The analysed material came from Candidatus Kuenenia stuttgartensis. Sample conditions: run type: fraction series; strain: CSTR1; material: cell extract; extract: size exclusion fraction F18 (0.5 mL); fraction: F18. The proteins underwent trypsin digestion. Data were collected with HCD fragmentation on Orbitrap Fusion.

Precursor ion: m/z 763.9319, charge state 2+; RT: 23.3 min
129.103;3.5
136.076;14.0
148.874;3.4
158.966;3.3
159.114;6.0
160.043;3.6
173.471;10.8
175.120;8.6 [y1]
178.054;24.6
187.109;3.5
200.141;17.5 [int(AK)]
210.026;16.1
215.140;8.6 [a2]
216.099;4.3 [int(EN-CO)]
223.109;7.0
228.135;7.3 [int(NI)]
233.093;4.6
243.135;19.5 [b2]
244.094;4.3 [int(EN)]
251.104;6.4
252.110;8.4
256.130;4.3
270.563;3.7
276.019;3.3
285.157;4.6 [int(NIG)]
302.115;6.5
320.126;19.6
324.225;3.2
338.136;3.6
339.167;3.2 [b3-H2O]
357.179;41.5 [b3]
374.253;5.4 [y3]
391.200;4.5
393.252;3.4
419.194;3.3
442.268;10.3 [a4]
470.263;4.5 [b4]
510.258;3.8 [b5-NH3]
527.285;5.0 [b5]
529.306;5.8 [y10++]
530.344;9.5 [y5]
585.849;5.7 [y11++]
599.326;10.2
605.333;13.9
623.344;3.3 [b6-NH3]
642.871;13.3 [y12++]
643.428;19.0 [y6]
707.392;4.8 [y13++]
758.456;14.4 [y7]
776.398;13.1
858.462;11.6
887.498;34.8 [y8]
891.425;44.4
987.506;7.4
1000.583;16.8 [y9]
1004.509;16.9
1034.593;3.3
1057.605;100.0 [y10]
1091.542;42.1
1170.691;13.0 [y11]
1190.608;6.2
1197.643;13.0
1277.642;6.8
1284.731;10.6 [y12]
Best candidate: LENIGIEDLGVAKR [firm, 99%]
Calculated monoisotopic mass: 1525.8464 Da
Mass error: +1.9 ppm
Intensity explained: 53%
Backbone bonds with an ion: 11 of 13
Source protein: Chaperonin GroEL (groEL, Q1PY41)
Protein positions: 309-322